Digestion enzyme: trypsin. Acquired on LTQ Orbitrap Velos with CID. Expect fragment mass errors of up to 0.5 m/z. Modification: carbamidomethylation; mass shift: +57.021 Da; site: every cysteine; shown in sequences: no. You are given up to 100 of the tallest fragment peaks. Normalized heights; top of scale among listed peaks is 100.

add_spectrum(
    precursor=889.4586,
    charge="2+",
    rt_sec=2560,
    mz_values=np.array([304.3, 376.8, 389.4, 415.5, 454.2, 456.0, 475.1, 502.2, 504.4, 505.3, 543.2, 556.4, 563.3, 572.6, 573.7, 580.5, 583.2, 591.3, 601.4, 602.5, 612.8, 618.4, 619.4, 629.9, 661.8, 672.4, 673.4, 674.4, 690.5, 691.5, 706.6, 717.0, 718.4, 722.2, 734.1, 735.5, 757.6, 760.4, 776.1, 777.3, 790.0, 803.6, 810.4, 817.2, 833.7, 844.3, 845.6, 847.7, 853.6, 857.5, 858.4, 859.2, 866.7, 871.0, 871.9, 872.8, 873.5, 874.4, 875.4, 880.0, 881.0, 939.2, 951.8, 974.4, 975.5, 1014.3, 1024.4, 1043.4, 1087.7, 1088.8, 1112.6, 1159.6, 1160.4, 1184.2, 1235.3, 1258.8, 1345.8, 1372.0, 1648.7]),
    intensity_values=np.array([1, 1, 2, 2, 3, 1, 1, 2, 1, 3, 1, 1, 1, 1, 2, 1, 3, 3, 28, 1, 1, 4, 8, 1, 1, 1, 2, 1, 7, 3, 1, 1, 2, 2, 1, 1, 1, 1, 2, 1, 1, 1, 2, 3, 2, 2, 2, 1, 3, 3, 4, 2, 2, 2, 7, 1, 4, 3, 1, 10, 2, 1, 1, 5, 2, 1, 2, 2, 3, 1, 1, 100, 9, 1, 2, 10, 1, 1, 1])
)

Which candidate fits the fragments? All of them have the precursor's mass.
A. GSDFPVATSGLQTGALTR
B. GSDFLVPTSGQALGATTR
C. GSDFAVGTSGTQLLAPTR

Pick B, GSDFLVPTSGQALGATTR. Matched ions (b and y): 10 for A, 12 for B and 7 for C.

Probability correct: 98%
Fragment matches: y(5) (505.3) | y(6) +L (618.4) | y(12) (1159.6) | y(13) +V (1258.8) | b(6) (619.4) | y(9)-NH3 (857.5) | a(6) (591.3) | b(6)-H2O or y(6)-NH3 (601.4) | p-H2O²⁺ (880.0)